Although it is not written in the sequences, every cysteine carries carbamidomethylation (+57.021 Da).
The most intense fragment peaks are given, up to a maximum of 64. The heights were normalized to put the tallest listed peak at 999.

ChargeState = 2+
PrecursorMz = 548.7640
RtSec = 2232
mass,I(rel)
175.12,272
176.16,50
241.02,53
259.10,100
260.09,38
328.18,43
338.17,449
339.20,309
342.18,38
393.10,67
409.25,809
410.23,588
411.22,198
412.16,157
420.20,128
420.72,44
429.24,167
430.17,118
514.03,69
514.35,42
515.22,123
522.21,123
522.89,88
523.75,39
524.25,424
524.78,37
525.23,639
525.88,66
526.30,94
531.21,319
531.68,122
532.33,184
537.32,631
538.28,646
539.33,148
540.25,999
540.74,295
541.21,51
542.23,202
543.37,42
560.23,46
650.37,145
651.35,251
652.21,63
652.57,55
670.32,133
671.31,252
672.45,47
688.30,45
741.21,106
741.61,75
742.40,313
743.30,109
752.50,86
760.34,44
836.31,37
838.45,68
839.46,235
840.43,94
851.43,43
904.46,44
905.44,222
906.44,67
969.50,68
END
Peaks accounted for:
- y1, 175.12
- b2-H2O, 241.02
- b2, 259.10
- b3-H2O, 328.18
- y2, 338.17
- y3, 409.25
- y7(2+), 420.20
- b4-H2O, 429.24
- y4, 537.32
- prec-H2O(2+), 540.25
- b5-H2O, 542.23
- b5-H2O M+1, 543.37
- b5, 560.23
- y5, 650.37
- b6-H2O, 670.32
- b6-NH3, 671.31
- b6-NH3 M+1, 672.45
- b6, 688.30
- y7, 838.45
- b8-H2O, 904.46
- b8-NH3, 905.44
- b8-NH3 M+1, 906.44
ID: EESTLQAYR
Confidence: 99%
Mods: none
Molecular formula: C46H73N13O18
Theoretical neutral mass: 1095.5197 Da
Error: -5.7 ppm
Intensity explained: 43%
Protein match: Acetyl-CoA carboxylase (AB1Y20_014521, A0AB34IBJ9)
Residues: 813-821
Observed mass: 1095.513 Da

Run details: organism=Prymnesium parvum. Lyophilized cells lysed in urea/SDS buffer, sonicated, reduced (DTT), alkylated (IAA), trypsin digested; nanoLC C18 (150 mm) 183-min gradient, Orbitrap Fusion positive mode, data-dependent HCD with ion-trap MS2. Sample conditions: strain: 12B1; material: lyophilized cell pellet; extract: tryptic peptides (urea/SDS lysate). The digest was prepared with trypsin. The mass spectrometer used was Orbitrap Fusion, with CID as the fragmentation method. Fragments were measured at unit resolution, so match them within 0.5 m/z.